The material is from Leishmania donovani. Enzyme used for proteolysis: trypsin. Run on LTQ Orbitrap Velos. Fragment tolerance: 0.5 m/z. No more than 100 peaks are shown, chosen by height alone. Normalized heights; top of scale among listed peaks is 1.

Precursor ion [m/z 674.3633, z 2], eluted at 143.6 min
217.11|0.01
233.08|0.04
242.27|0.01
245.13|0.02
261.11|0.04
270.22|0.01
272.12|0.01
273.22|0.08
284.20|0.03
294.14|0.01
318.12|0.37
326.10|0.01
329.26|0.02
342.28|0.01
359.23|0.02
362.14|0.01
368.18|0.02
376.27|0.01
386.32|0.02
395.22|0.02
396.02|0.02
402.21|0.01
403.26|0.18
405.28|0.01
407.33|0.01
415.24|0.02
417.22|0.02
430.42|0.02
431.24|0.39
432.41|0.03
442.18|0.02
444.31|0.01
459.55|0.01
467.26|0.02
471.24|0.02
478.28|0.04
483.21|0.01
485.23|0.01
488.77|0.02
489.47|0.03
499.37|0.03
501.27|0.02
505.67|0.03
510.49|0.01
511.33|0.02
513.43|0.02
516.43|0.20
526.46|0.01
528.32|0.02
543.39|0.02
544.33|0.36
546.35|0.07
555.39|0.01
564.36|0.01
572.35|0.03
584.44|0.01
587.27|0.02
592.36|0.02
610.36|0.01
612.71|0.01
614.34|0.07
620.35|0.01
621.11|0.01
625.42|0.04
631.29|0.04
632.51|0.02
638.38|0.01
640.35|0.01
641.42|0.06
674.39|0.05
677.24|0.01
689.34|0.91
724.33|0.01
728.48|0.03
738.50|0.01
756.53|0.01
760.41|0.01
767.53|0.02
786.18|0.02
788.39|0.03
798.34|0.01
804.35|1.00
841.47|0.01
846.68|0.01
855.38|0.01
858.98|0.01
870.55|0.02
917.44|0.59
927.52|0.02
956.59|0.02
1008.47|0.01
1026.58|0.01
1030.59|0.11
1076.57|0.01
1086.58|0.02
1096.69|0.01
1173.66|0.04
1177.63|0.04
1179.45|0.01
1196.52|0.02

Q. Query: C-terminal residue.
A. Arginine, written R.

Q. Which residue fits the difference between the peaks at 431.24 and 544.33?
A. A gap of 113.09 fits leucine or isoleucine (L/I), residue mass 113.08.

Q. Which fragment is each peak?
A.
| m/z | ion |
|---|---|
| 318.12 | b3 |
| 403.26 | a4 or y3-H2O |
| 431.24 | b4 |
| 432.41 | b4+i |
| 478.28 | y4 |
| 516.43 | a5 |
| 544.33 | b5 |
| 592.36 | y5 |
| 631.29 | a6 |
| 641.42 | b6-H2O |
| 689.34 | y6 |
| 728.48 | a7 |
| 804.35 | y7 |
| 917.44 | y8 |
| 927.52 | b9 |
| 1030.59 | y9 |
| 1173.66 | b11 |
| 1177.63 | y10 |

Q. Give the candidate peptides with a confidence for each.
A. GLFIIDPNGM(+15.99)VR [99%]